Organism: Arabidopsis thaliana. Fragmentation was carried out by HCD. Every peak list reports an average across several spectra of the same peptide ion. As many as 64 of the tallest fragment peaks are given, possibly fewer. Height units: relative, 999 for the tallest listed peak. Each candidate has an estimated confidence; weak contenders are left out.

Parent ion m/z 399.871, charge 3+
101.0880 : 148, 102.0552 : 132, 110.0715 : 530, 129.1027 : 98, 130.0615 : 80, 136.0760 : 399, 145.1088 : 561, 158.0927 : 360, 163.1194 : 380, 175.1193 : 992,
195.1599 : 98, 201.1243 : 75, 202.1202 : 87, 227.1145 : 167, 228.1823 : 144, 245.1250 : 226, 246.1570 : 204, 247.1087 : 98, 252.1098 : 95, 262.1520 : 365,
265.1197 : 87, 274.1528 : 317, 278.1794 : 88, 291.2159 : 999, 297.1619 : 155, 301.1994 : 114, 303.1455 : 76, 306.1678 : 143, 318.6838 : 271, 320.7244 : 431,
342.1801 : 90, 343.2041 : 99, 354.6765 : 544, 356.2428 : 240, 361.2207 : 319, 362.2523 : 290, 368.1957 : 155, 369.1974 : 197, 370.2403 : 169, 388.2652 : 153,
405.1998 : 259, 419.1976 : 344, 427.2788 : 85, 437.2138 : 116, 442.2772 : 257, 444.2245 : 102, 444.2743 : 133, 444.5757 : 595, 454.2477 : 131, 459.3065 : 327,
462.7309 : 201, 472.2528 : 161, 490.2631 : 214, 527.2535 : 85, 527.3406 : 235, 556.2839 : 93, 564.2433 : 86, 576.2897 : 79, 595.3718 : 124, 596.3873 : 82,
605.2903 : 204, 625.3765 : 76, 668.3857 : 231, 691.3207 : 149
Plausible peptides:
1. [iTRAQ4plex]-EYRDEVSR [0.99]
Share of listed intensity explained: 43%; Stretches of unproven order: none
Identified fragments: 175.1193 = y1 | 145.1088 = tag ion | 354.6765 = b4^2 | 136.0760 = imm(Y) | 262.1520 = y2 | 158.0927 = y1-17 | 419.1976 = b5^2 | 361.2207 = y3 | 274.1528 = b1 | 245.1250 = y2-17 | 490.2631 = y4 | 246.1570 = a1 | 605.2903 = y5 | 462.7309 = y7^2 | 472.2528 = y4-18 | 297.1619 = b3^2 | 691.3207 = b4-17 | 102.0552 = imm(E) | 437.2138 = b2 | 343.2041 = y3-18 | 564.2433 = internal YRDE | 576.2897 = b3-17 | 303.1455 = y5^2